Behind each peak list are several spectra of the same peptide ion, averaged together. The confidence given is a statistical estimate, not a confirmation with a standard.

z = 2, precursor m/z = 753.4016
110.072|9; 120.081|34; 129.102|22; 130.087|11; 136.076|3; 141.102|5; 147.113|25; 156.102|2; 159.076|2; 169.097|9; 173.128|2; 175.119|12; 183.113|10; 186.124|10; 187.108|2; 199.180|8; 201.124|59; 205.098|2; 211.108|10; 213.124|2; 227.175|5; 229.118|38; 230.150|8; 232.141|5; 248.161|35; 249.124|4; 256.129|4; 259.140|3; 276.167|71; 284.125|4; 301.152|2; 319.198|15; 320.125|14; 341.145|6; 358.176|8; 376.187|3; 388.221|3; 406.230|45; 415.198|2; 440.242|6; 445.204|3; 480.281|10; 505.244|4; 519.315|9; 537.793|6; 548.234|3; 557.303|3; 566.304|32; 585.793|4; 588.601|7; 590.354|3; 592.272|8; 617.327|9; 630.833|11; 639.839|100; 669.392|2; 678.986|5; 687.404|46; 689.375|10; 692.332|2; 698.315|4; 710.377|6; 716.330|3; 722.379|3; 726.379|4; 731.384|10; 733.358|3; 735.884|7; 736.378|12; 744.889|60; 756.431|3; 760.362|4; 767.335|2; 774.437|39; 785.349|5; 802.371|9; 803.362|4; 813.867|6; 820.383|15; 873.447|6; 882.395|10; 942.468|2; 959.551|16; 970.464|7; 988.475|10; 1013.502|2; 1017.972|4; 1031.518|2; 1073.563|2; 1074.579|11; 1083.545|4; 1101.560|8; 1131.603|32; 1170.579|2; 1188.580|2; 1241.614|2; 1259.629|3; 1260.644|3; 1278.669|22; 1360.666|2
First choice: NLGYGVQLTPGSATK
Estimated probability: 99%
PTMs: none
Chemical formula: C66H108N18O22
Theoretical neutral mass: 1504.7886 Da
Matched intensity: 37%
Bonds covered: 7 of 14
Residues the ladder does not order: N1-L2, G3-G5, V6-Q7, L8-G11
Marked peaks:
129.10  y1-18
130.09  y1-17
136.08  Imm-Y
147.11  y1
211.11  b2-17
230.15  y2-18
248.16  y2
256.13  internal-TPG
319.20  y3
388.22  y4-18
406.23  y4
505.24  b5
630.83  y13-18^2
639.84  y13^2
744.89  prec-17^2
756.43  y8-18
774.44  y8
1083.55  b11-17
1170.58  b12-17
1241.61  b13-17
1278.67  y13

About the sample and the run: Derived from Escherichia coli. Frag. method: HCD.